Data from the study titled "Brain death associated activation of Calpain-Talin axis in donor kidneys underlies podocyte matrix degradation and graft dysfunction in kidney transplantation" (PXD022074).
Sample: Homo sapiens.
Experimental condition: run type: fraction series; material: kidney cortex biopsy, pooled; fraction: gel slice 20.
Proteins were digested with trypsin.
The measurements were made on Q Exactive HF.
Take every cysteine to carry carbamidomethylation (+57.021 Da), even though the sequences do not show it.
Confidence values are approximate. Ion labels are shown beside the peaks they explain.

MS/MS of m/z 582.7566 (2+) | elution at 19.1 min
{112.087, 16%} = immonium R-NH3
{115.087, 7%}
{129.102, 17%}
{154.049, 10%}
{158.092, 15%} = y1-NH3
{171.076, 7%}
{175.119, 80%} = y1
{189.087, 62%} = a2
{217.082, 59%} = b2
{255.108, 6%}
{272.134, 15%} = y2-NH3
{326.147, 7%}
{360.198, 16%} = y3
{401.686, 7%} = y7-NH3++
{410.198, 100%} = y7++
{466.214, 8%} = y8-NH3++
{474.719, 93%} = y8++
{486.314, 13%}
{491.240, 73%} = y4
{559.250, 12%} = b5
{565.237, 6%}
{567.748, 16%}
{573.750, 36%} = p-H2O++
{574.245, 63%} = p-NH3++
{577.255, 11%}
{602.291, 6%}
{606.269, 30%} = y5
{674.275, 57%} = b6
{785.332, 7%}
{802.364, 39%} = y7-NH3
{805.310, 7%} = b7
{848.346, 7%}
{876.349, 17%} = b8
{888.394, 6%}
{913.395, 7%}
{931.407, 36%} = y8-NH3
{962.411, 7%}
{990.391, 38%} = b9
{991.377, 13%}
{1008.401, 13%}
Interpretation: SEEGRDMANR, probability 0.99
Mods: none
Monoisotopic mass: 1163.4989 Da
Precursor error: -0.2 ppm
Share of listed intensity explained: 84%
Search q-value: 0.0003
Stretches of unproven order: S1-E2, G4-R5